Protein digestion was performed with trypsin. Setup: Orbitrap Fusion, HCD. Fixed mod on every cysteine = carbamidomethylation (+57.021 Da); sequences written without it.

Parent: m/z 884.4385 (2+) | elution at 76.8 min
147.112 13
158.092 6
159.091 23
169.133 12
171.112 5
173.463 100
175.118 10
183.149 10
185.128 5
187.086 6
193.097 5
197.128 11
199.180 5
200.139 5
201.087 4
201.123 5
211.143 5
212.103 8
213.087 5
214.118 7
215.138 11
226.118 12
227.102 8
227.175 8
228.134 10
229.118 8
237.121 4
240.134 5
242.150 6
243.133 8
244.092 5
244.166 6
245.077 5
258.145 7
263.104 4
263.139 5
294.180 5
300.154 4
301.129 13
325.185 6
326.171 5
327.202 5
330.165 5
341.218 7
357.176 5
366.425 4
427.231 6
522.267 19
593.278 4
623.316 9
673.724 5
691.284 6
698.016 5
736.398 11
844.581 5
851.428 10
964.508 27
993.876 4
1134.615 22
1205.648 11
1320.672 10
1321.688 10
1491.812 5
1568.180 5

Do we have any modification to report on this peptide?
Negative.

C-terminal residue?
Residue: arginine (R).

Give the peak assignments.
y1 +R 175.118 | y4 +PSY 522.267 | y5 +T 623.316 | y6 +L 736.398 | y7 +D 851.428 | y8 +L 964.508 | y10 +GI 1134.615 | y11 +A 1205.648 | y12 +D 1320.672 | b3 +GGW 301.129 | b7 691.284 | y1-NH3 158.092 | internal-AGI 242.150 | internal-DAG 244.092 | internal-DLT 330.165 | internal-DAGI 357.176 | W immonium 159.091

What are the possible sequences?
{"GGWFDAGILDLTPSYR": 0.99}

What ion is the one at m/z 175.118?
For m/z 175.118, the assignment is y1: the last residue (R), charge 1+.